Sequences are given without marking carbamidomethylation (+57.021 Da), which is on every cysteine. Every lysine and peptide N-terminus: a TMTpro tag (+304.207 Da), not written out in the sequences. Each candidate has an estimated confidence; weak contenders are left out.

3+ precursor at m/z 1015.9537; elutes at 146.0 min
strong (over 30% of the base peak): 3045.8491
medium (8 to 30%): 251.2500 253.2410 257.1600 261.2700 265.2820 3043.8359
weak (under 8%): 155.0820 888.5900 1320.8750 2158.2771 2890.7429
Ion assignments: 888.59 y5, 1320.88 y6 +K, 2158.28 b15, 3045.85 precursor
ID: IGPILDTNALQGEVKPVLQK
Assignment confidence: toss-up, 60%
Could also be: n/a
Precursor neutral mass: 3044.839 Da

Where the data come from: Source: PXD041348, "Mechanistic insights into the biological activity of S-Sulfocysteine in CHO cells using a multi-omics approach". Sample source (organism): Cricetulus griseus. Sample conditions: run type: fraction series; strain: CHO-K1 GS; material: cells; extract: tryptic peptides, high pH reversed-phase fraction; fraction: fraction 4. Peptides were produced with trypsin as the protease. Spectrometer: timsTOF Pro.